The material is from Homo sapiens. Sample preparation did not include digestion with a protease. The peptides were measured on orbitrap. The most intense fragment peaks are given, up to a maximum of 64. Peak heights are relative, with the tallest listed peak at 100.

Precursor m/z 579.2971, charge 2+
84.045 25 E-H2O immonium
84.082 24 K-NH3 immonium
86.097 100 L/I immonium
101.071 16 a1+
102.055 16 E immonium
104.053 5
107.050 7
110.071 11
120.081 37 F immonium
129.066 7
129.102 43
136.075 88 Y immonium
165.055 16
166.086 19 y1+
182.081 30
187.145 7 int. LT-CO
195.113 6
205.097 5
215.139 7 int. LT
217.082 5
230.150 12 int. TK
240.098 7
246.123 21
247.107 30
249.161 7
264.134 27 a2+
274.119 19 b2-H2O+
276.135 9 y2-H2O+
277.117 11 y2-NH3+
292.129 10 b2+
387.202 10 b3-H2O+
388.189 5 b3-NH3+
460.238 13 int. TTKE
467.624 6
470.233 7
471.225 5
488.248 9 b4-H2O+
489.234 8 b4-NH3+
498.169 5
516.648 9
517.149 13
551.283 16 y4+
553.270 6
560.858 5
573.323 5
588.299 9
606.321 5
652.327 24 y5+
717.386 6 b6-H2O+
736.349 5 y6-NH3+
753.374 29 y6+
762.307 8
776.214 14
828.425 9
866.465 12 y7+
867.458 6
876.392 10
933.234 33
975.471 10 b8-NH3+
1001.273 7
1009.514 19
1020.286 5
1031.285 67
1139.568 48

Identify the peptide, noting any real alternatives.
QYLTTKEQF
Confidence: 99%

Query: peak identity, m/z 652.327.
Ion y5+ is the peak at m/z 652.327: the last 5 residues (TKEQF), charge 1+.